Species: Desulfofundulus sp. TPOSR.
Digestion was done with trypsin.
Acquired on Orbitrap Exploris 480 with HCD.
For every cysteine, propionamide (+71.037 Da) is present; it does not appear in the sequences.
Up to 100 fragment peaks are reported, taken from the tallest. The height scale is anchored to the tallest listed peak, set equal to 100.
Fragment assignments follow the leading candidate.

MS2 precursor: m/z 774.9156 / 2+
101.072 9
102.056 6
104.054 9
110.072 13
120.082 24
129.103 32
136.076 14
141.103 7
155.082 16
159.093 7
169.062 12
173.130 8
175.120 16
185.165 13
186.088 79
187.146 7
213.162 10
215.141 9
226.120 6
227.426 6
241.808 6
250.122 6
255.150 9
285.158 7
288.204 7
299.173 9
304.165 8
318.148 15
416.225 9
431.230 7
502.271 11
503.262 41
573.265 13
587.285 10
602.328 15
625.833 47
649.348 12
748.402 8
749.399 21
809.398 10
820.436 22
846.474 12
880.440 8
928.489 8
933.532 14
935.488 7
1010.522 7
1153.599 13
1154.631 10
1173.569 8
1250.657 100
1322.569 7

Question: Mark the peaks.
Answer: imm. Q (101.072), imm. F (120.082), imm. Y (136.076), internal-PG (155.082), b2-NH3 (169.062), y1 (175.120), b2 (186.088), b3 (299.173), internal-PGY (318.148), y4 (416.225), internal-IPGY (431.230), internal-PGYLA (502.271), y5 (503.262), y6 (602.328), y12^2+ (625.833), y7 (749.399), y8 (820.436), y11 (1153.599), y12 (1250.657)

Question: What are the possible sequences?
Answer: GQIPGYLAFVSGPSR (confidence 99%)

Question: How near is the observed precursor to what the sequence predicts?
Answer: Theory gives m/z 774.9121; the error is then +4.5 ppm.